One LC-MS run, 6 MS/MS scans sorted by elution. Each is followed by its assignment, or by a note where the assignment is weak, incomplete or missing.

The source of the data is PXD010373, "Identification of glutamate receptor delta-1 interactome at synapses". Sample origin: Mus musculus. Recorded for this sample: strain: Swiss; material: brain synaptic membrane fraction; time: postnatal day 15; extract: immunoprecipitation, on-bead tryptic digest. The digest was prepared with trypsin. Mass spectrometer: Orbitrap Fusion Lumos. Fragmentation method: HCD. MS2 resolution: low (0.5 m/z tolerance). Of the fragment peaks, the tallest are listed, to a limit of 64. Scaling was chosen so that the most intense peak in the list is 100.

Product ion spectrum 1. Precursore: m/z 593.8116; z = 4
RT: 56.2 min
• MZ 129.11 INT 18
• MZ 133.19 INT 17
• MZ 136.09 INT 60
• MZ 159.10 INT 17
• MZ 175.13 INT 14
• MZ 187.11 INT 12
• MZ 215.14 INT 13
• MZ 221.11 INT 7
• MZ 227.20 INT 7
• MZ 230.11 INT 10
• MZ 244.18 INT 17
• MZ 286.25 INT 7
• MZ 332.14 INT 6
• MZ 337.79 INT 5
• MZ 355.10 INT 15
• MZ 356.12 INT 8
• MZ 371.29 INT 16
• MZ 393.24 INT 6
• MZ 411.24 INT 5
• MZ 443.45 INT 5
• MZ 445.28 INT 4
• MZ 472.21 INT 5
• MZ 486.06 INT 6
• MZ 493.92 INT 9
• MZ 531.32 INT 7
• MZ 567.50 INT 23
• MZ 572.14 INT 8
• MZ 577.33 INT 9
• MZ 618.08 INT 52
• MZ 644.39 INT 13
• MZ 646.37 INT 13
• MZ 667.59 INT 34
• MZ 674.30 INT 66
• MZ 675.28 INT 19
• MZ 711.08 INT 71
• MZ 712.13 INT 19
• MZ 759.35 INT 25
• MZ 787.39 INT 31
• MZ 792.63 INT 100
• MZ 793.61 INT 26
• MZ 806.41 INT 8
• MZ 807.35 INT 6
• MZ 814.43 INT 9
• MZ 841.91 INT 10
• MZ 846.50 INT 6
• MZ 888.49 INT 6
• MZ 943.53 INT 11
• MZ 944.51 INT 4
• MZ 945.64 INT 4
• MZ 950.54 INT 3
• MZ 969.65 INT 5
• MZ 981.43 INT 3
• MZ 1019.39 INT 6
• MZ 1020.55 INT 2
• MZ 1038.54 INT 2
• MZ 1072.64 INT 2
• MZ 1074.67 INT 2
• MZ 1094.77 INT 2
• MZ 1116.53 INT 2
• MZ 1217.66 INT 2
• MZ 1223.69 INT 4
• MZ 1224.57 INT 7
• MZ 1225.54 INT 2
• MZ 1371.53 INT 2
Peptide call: RDGSSGGGIYSVTFTLISGPSRR isolated at M+2
Confidence: near certain
Mods: none
Chemical formula: C101H164N32O34
Calculated mass: 2369.2088 Da
Bond coverage: 10 of 22
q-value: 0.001
Peak annotations: y1 +R = 175.13, y5 = 572.14, y8++ +LIS = 443.45, y9++ +T = 493.92, y10++ +F = 567.50, y11++ +T = 618.08, y12++ +V = 667.59, y13++ +S = 711.08, y14++ +Y = 792.63, b8 = 674.30, b8++ = 337.79, b9 +I = 787.39, b10 +Y = 950.54, y10-NH3 = 1116.53, b11-H2O = 1019.39, a1 = 129.11, a2 = 244.18, a9 = 759.35, a8 or y19-H2O+++ = 646.37, immonium Y = 136.09, b8 iso1 = 675.28

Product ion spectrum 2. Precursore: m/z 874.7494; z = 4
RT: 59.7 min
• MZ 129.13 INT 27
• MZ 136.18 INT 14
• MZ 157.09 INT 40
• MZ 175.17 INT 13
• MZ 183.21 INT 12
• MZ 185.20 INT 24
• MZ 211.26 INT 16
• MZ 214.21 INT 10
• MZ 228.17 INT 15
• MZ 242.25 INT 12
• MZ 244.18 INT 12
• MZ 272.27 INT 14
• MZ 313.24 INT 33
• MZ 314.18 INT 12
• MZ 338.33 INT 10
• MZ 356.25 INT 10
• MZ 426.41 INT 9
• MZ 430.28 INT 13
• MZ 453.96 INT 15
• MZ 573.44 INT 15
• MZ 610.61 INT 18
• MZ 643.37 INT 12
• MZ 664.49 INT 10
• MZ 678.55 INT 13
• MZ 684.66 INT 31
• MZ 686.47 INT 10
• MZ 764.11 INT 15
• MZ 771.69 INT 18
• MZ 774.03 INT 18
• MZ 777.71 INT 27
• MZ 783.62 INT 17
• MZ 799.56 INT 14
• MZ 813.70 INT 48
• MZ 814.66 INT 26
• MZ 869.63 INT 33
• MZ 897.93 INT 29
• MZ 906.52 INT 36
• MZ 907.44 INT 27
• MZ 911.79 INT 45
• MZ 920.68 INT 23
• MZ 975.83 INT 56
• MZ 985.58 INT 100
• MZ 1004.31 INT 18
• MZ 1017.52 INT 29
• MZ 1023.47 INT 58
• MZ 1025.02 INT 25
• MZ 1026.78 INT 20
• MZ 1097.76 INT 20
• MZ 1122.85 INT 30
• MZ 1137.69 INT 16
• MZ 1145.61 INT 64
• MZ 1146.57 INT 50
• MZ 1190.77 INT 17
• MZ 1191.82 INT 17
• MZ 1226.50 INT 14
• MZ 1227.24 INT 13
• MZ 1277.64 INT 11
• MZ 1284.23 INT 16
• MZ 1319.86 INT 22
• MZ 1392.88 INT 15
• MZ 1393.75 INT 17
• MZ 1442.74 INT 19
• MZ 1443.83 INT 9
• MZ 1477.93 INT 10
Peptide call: RALSSAGPIPIRPPIVPVKTPTVPDSPGYVGPTR isolated at M+3
Confidence: very likely
Mods: none
Chemical formula: C159H262N44O44
Calculated mass: 3491.9617 Da
Bond coverage: 11 of 33
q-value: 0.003
Peak annotations: y1 +R = 175.17, y4 +GPT = 430.28, y11 = 1145.61, y11++ = 573.44, y14 +PTV = 1442.74, y22++ = 1137.69, b2 +RA = 228.17, b7 = 643.37, b12++ = 610.61, b15++ +PPI = 764.11, b16++ +V = 813.70, b18++ +PV = 911.79, b19++ +K = 975.83, b20+++ +T = 684.66, b23+++ +PTV = 783.62, y1-H2O = 157.09, y3-NH3 = 356.25, a1 = 129.13, a3 = 313.24, prec-H2O++++ = 869.63, immonium Y = 136.18, y11 iso1 = 1146.57, y14 iso1 = 1443.83

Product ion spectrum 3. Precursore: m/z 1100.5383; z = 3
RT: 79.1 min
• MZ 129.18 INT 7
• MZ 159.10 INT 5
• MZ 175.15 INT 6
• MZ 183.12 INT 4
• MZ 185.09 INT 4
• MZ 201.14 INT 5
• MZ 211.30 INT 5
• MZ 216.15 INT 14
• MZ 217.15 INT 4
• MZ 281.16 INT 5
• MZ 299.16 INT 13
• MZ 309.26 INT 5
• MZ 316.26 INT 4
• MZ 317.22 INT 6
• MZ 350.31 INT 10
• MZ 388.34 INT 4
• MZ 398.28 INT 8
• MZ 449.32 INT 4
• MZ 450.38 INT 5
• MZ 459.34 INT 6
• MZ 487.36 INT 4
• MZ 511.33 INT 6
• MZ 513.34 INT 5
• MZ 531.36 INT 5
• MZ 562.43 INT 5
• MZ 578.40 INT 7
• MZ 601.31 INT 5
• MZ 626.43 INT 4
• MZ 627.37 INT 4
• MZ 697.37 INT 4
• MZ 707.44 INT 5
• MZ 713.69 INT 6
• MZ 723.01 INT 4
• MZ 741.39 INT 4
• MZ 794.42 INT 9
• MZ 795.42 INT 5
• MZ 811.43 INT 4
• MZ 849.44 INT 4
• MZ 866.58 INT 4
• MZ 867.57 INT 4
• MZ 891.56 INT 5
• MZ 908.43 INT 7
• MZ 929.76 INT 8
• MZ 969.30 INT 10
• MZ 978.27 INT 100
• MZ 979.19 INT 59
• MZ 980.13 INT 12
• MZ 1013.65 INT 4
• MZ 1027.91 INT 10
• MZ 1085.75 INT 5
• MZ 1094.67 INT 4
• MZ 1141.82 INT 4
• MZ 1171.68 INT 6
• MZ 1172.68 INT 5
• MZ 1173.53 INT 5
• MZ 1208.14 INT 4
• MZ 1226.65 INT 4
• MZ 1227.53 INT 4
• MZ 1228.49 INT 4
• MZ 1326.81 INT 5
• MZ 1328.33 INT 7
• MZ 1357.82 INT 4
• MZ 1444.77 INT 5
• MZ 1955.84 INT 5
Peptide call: NTTVDLNSGNIDVPPN[Deamidated]MASWASFHNGVAAGLK isolated at M+1
Confidence: likely
Alternatives: NTTVDLNSGNIDVPPNMASWASFHNGVAAGLK isolated at M+2 (long shot)
Deamidation and a 13C precursor both add about 1 Da.
Peak annotations under the best match: y4 = 388.34, y5 +A = 459.34, y9 = 866.58, y10 +F = 1013.65, y12 +AS = 1171.68, y13 +W = 1357.82, y14 +S = 1444.77, y14++ = 723.01, y18++ = 929.76, y19 +P = 1955.84, y19++ = 978.27, y20++ +V = 1027.91, y21++ +D = 1085.75, y26++ = 1328.33, b2 +NT = 216.15, b5 +TVD = 531.36, y1-H2O = 129.18, y9-NH3 = 849.44, b4-H2O = 398.28, b5-H2O = 513.34, b6-H2O = 626.43, b7-NH3 = 741.39, b12-H2O = 1226.65, b23-H2O++ = 1208.14, b3-H2O or y3-H2O = 299.16, immonium W = 159.10, y12 iso1 = 1172.68, b12-H2O iso1 = 1227.53

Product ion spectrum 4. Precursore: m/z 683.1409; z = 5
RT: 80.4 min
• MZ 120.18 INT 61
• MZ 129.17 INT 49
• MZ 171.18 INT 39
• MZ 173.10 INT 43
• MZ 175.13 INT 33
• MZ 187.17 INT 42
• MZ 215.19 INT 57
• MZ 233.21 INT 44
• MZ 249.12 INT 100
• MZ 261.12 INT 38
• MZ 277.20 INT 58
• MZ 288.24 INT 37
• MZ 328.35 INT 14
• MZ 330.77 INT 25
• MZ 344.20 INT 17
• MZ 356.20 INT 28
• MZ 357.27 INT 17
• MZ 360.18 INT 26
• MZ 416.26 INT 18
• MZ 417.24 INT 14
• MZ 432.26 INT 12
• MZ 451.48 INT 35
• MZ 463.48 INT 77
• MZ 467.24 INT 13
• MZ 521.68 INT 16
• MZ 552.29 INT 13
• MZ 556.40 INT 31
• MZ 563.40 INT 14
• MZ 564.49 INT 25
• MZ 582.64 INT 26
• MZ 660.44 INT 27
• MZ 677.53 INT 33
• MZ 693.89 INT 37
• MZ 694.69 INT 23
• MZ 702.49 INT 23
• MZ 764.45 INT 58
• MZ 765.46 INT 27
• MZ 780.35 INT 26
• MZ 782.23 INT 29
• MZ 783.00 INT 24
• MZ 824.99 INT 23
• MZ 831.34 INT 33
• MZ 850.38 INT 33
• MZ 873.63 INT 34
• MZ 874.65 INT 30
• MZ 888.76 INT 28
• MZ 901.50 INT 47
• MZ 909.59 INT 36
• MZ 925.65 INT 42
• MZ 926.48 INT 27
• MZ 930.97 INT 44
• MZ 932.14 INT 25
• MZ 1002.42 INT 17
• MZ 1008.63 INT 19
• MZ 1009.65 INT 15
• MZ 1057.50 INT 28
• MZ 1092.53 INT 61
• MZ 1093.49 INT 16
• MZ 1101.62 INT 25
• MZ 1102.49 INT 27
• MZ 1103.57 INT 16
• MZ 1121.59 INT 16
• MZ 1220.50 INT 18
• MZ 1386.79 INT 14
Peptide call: FEEDVEDGGERWSKPYVATLSLHSLFELR isolated at M+2
Confidence: near certain
Mods: none
Chemical formula: C154H229N39O49
Calculated mass: 3408.6626 Da
Bond coverage: 14 of 28
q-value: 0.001
Peak annotations: y1 +R = 175.13, y2 +L = 288.24, y3 +E = 417.24, y4 +F = 564.49, y5 +L = 677.53, y6 +S = 764.45, y7 +H = 901.50, y7++ = 451.48, y9 +SL = 1101.62, y12 +ATL = 1386.79, y12++ = 693.89, y14++ +YV = 824.99, y15++ +P = 873.63, y24+++ = 930.97, y26+++ +DV = 1002.42, b2 +FE = 277.20, y5-NH3 = 660.44, a2 = 249.12, immonium F = 120.18, y6 iso1 = 765.46

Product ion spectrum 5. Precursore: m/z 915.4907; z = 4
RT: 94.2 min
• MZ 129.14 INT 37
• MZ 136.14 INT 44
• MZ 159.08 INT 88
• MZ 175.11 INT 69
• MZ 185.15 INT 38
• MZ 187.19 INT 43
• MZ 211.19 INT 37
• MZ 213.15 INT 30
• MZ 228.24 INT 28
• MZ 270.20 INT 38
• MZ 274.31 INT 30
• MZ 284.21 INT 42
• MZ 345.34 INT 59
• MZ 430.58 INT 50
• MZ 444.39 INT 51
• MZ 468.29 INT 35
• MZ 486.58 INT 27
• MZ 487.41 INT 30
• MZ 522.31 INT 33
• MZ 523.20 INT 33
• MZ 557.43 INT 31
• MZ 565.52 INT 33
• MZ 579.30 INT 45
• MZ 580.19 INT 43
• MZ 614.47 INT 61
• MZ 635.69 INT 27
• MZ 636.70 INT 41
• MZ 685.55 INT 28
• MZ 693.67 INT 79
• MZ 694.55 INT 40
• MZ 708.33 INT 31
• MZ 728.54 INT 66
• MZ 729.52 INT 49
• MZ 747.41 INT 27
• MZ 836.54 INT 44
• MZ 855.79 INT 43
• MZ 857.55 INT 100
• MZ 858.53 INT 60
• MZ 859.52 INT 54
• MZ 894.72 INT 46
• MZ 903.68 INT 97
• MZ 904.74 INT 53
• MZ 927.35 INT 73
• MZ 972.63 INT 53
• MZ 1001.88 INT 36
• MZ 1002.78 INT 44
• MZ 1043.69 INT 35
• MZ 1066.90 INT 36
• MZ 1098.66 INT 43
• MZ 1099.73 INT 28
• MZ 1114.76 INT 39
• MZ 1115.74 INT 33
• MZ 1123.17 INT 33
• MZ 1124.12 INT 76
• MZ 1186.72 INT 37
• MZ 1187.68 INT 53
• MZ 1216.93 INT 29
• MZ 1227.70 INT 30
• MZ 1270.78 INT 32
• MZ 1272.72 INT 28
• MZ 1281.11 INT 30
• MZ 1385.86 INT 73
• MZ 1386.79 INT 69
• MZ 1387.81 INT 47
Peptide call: LRPHLELLANIDPSPDAPPPTWEQLENGLVAVR isolated at M+1
Confidence: likely
Peak annotations: y1 +R = 175.11, y2 +V = 274.31, y3 +A = 345.34, y4 +V = 444.39, y5 +L = 557.43, y6 +G = 614.47, y7 +N = 728.54, y8 +E = 857.55, y10 +QL = 1098.66, y11 +E = 1227.70, y16++ = 903.68, b2 +LR = 270.20, b7++ = 430.58, b8 +L = 972.63, b9 +A = 1043.69, b11 +NI = 1270.78, b11++ = 635.69, b12 +D = 1385.86, b12++ = 693.67, b17++ = 927.35, b21++ = 1123.17, b23++ +WE = 1281.11, immonium W = 159.08, y8 iso1 = 858.53, y10 iso1 = 1099.73, b12 iso1 = 1386.79

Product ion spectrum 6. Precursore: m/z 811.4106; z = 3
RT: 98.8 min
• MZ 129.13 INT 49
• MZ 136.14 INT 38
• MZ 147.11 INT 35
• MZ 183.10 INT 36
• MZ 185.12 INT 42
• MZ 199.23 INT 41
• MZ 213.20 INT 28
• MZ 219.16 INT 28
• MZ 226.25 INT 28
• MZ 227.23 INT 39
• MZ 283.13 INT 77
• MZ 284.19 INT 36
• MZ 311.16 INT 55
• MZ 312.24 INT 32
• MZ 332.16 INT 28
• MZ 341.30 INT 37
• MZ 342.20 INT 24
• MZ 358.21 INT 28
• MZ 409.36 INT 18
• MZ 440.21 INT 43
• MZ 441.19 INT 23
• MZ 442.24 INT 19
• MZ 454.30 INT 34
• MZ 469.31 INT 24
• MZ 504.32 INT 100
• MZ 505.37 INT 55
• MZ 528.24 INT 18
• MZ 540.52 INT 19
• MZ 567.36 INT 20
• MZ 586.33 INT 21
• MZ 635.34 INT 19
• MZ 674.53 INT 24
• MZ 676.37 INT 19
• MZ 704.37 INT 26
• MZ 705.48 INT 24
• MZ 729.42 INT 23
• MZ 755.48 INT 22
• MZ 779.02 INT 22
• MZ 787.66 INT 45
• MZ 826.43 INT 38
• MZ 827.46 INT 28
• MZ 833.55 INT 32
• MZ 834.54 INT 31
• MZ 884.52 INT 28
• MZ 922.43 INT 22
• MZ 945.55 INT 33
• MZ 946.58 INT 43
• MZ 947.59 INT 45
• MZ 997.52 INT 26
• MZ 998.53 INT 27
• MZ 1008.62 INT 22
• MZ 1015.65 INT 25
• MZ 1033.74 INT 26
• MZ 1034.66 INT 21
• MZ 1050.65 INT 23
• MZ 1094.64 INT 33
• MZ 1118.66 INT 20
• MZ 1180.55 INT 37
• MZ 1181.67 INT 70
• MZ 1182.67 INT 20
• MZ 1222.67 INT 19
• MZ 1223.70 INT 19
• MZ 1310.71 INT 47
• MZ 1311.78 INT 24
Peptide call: VLQLILDDPDSPQN[Deamidated]GPPYFFR
Confidence: likely
Alternatives: VLQLILDDPDSPQ[Deamidated]NGPPYFFR (long shot)
The doubt is over which residue is modified.
Peak annotations under the best match: y3 +FFR = 469.31, y5 +PY = 729.42, y6 +P = 826.43, y8 +N[Deamidated]G = 998.53, y11 +SPQ = 1310.71, b2 +VL = 213.20, b3 +Q = 341.30, b4 +L = 454.30, b5 +I = 567.36, y12-H2O++ = 704.37, a2 = 185.12, immonium Y = 136.14, y11 iso1 = 1311.78